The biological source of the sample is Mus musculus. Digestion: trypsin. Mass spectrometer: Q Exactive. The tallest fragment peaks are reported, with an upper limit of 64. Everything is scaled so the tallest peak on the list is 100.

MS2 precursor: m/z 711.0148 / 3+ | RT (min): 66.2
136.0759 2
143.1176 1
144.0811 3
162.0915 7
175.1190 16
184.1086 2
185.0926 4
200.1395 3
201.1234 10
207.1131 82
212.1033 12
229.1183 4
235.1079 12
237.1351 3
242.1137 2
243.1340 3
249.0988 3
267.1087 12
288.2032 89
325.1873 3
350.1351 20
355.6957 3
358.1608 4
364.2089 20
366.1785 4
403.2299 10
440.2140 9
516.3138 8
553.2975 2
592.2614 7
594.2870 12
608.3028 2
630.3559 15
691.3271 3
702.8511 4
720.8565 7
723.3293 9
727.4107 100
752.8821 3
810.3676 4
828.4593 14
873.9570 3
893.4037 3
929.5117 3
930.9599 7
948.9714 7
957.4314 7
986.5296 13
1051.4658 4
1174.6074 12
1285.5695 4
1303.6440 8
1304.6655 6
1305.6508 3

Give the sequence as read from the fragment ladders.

The 3+ precursor ion, m/z 711.0148, has neutral mass 2130.023 Da.

y series (read from the C-terminus; start 19.018, water plus a proton):
y1 175.1190: +156.1012 = R
y2 288.2032: +113.0842 = L/I
y3 403.2299: +115.0267 = D
y4 516.3138: +113.0839 = L/I
y5 630.3559: +114.0421 = N
y6 727.4107: +97.0548 = P
y7 828.4593: +101.0486 = T
y8 929.5117: +101.0524 = T
y9 986.5296: +57.0179 = G
y11 1174.6074: +188.0778 = maybe G + M, or S + T; order not shown
y12 1303.6440: +129.0366 = E
MH+ exceeds the last y ion by 827.39, corresponding to a gap, left open

The b-ion series, read from the N-terminus, with a start of 1.007 (one proton):
b2 235.1079: +234.1006 = maybe A + Y, or F + S, or H + P; order not shown
b3 350.1351: +115.0272 = D
b5 592.2614: +242.1263 = maybe E + L/I, or K + N; order not shown
b6 691.3271: +99.0657 = V
b8 957.4314: +266.1043 = maybe E + H; order not shown

b 691.3271 plus y 1303.6440 differs from the neutral mass plus two protons by 137.07 = H

So far the sequence reads [234.1006]D[242.1263]VHE[188.0778]GTTPNLDLR, with masses in place of the unread parts. Any L could be I.

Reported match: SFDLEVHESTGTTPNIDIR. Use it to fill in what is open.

234.1006 Da is SF, whose residues add up to 234.100.
242.1263 Da is LE, whose residues add up to 242.127.
188.0778 Da is ST, whose residues add up to 188.080.
The peptide's calculated mass is 2130.023 Da.

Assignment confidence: 0.99
Assigned peaks: 175.12 = y1; 288.20 = y2; 403.23 = y3; 516.31 = y4; 630.36 = y5; 727.41 = y6; 364.21 = y6(2+); 828.46 = y7; 929.51 = y8; 986.53 = y9; 1174.61 = y11; 1303.64 = y12; 720.86 = y13(2+); 948.97 = y17(2+); 235.11 = b2; 350.14 = b3; 592.26 = b5; 691.33 = b6; 957.43 = b8; 355.70 = y6-NH3(2+); 1285.57 = b12-H2O; 207.11 = a2; 184.11 = PN-CO internal; 201.12 = DL-CO internal; 212.10 = PN internal; 229.12 = DL internal; 237.14 = VH internal; 243.13 = LE internal; 249.10 = HE-H2O internal; 267.11 = HE internal; 325.19 = PNI internal; 358.16 = DLE internal; 366.18 = EVH internal; 440.21 = PNID internal; 553.30 = PNIDI internal